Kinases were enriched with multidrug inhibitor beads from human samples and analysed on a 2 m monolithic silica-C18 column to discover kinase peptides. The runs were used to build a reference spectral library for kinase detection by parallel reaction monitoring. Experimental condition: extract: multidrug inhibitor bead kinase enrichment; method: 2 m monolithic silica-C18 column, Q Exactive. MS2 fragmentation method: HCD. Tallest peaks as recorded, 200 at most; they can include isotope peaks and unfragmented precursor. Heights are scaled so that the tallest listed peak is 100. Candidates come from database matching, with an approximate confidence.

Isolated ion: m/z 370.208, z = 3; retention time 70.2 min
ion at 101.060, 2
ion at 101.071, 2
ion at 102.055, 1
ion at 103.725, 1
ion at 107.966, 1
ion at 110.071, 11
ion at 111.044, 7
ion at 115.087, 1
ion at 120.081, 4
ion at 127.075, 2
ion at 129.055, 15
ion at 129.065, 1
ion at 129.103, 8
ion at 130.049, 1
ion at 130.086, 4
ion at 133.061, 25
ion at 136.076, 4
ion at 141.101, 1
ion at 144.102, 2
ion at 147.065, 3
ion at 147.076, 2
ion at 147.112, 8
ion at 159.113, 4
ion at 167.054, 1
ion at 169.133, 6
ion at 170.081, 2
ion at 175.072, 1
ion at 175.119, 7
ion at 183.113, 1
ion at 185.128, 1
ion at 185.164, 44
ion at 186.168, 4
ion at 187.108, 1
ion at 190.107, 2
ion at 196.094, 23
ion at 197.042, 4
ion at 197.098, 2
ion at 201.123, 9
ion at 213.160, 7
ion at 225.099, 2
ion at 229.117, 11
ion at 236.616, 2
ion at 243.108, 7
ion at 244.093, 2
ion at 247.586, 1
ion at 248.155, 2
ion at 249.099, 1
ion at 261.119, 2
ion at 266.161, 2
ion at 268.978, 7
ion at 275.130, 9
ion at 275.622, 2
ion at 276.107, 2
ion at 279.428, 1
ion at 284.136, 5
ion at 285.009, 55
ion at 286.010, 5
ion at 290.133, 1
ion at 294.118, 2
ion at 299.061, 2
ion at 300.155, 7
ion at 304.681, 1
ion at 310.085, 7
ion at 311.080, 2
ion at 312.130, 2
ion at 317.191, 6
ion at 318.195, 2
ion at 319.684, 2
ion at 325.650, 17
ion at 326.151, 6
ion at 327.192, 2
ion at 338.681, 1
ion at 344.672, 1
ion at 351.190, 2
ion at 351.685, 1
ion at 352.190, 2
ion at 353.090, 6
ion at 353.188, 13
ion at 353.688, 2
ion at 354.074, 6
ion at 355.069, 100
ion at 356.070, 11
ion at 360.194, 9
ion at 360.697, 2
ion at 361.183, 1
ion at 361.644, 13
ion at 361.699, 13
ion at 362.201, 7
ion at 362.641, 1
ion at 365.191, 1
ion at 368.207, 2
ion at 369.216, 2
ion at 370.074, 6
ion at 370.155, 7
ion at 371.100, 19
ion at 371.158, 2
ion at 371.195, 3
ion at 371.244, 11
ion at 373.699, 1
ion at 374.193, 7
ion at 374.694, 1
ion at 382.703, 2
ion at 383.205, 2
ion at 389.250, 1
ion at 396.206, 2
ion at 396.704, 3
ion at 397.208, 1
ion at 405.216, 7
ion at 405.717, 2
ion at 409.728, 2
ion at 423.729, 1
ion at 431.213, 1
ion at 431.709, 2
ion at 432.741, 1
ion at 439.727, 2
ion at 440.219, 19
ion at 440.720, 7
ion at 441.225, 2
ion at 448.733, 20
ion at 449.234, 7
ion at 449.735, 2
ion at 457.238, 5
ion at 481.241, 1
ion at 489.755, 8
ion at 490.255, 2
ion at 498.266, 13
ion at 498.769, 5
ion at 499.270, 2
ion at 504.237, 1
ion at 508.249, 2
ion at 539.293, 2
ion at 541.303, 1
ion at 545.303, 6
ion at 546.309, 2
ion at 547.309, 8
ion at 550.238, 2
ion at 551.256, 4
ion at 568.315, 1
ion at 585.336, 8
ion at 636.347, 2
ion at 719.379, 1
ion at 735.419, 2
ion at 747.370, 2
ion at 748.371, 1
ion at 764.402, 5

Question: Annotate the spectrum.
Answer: Imm-Q (101.07); Imm-H (110.07); y1 (133.06); a2 (185.16); a2 iso1 (186.17); b2 (213.16); y2-H2O (243.11); y2-NH3 (244.09); y2 (261.12); internal SSH-H2O (294.12); internal SSH (312.13); y6-NH3++ (353.19); y6-NH3++ iso1 (353.69); y6++ (361.70); y6++ iso1 (362.20); y7-NH3++ (396.70); y7-NH3++ iso1 (397.21); y7++ (405.22); y7++ iso1 (405.72); y8-H2O++ (439.73); y8++ (448.73); y8++ iso1 (449.23); y8++ iso2 (449.74); y4 (457.24); y9-NH3++ (489.76); y9-NH3++ iso1 (490.26); y9++ (498.27); y9++ iso1 (498.77); y9++ iso2 (499.27); y5 (585.34)

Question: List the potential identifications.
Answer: LVSSHKPVQN
Conf.: very strong

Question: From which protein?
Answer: Aurora kinase A (AURKA, O14965), residues 64 to 73.

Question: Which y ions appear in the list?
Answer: y1, y2, y4, y5, y6, y7, y8 and y9.

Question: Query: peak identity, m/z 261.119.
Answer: m/z 261.119 represents y2, namely the last 2 residues (QN), charge 1+.